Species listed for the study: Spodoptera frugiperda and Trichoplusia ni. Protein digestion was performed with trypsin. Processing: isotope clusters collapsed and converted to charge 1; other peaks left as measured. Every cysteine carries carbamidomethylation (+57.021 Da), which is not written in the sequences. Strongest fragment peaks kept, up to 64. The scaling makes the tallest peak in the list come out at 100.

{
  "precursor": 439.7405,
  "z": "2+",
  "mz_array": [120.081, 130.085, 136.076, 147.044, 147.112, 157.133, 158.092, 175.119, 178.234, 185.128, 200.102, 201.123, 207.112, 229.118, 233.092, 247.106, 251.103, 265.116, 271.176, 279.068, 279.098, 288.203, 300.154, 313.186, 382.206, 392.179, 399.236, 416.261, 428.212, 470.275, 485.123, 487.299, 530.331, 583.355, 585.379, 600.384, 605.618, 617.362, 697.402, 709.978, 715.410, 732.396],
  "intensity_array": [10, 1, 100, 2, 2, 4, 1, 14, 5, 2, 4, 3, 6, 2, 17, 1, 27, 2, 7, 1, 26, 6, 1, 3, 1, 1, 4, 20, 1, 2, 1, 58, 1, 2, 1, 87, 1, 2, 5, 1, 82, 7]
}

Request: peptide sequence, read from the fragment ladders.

Neutral precursor mass: 877.466 Da, from m/z 439.7405 at charge 2+.

y ladder as read from the C-terminus, with water plus a proton (19.018) as the base:
y1 175.119: +156.101 = R
y2 288.203: +113.084 = L/I
y3 416.261: +128.058 = Q
y4 487.299: +71.038 = A
y5 600.384: +113.085 = L/I
y6 715.410: +115.026 = D
Between the last y ion and the whole peptide (MH+): 163.06 = Y

b series, N-terminal residue first, counted from a proton (1.007):
b2 279.098: +278.091 = a gap that fits D + Y, or F + M, or M + M(+15.99) (order open)
b3 392.179: +113.081 = L/I

Answer: the peptide is YDLAQLR, with calculated mass 877.466 Da. The masses do not tell L from I, so that choice is not read from the ladders.

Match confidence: secure
Ion assignments:
175.12 → y1
288.20 → y2
416.26 → y3
487.30 → y4
600.38 → y5
715.41 → y6
279.10 → b2
392.18 → b3
158.09 → y1-NH3
271.18 → y2-NH3
399.24 → y3-NH3
470.28 → y4-NH3
583.36 → y5-NH3
697.40 → y6-H2O
251.10 → a2
157.13 → internal LA-CO
185.13 → internal LA
200.10 → internal AQ
201.12 → internal DL-CO
229.12 → internal DL
300.15 → internal DLA
313.19 → internal LAQ
428.21 → internal DLAQ
136.08 → Y immonium